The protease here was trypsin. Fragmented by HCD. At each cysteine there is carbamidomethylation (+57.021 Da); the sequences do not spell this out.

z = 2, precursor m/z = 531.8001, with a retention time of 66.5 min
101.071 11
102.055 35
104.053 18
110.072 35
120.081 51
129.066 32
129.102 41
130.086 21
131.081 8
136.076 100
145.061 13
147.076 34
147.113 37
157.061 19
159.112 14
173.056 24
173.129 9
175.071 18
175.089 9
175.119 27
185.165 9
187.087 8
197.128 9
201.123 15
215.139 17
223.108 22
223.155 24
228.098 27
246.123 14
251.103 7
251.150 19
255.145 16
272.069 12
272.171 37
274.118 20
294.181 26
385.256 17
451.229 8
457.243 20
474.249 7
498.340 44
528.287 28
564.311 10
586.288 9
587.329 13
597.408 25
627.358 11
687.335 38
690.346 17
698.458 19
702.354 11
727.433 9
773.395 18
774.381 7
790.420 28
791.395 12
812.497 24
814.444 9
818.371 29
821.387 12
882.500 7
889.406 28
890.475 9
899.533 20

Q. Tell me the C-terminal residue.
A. R (arginine).

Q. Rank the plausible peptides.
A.
1) YSNTVILPR [99%]

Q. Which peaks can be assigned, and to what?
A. 136.076 (imm. Y), 175.119 (y1), 223.108 (a2), 251.103 (b2), 255.145 (y2-NH3), 272.171 (y2), 385.256 (y3), 498.340 (y4), 597.408 (y5), 698.458 (y6), 812.497 (y7), 882.500 (y8-NH3), 899.533 (y8)